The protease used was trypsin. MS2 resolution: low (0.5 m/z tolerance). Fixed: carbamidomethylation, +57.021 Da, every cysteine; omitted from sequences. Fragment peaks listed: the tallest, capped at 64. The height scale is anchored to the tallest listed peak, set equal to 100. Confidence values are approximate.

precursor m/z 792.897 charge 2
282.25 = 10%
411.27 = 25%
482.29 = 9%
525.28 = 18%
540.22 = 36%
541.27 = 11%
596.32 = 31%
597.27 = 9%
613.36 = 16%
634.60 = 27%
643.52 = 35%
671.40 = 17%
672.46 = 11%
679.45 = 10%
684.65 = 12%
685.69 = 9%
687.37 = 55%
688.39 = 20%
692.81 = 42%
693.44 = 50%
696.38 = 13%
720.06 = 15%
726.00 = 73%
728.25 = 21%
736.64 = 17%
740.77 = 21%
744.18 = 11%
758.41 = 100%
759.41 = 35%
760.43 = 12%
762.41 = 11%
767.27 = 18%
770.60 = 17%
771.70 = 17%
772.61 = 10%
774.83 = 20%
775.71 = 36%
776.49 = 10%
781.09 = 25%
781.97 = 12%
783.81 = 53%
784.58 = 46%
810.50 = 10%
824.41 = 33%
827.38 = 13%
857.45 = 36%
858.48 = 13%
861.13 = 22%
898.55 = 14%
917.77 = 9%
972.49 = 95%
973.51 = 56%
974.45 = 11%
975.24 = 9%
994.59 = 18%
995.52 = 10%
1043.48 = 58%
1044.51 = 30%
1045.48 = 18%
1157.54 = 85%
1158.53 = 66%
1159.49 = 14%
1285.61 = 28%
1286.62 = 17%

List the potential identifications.
ISVQNADVAFETYK
Probability: 0.99

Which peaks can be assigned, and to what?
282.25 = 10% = b3-H2O+
411.27 = 25% = y3+ or b4-NH3+
482.29 = 9% = none
525.28 = 18% = b5-NH3+
540.22 = 36% = y4+
541.27 = 11% = y4+ 13C
596.32 = 31% = b6-NH3+
597.27 = 9% = b6-NH3+ 13C
613.36 = 16% = b6+
634.60 = 27% = none
643.52 = 35% = y11++
671.40 = 17% = none
672.46 = 11% = none
679.45 = 10% = none
684.65 = 12% = none
685.69 = 9% = none
687.37 = 55% = y5+
688.39 = 20% = y5+ 13C
692.81 = 42% = y12++
693.44 = 50% = none
696.38 = 13% = none
720.06 = 15% = none
726.00 = 73% = none
728.25 = 21% = b7+
736.64 = 17% = y13++
740.77 = 21% = none
744.18 = 11% = none
758.41 = 100% = y6+
759.41 = 35% = y6+ 13C
760.43 = 12% = none
762.41 = 11% = none
767.27 = 18% = none
770.60 = 17% = none
771.70 = 17% = none
772.61 = 10% = none
774.83 = 20% = none
775.71 = 36% = none
776.49 = 10% = none
781.09 = 25% = none
781.97 = 12% = none
783.81 = 53% = precursor-H2O++
784.58 = 46% = none
810.50 = 10% = b8-NH3+
824.41 = 33% = none
827.38 = 13% = b8+
857.45 = 36% = y7+
858.48 = 13% = y7+ 13C
861.13 = 22% = none
898.55 = 14% = b9+
917.77 = 9% = none
972.49 = 95% = y8+
973.51 = 56% = y8+ 13C
974.45 = 11% = none
975.24 = 9% = none
994.59 = 18% = none
995.52 = 10% = none
1043.48 = 58% = y9+
1044.51 = 30% = y9+ 13C
1045.48 = 18% = none
1157.54 = 85% = y10+
1158.53 = 66% = y10+ 13C
1159.49 = 14% = none
1285.61 = 28% = y11+
1286.62 = 17% = y11+ 13C

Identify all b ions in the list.
b6, b7, b8 and b9.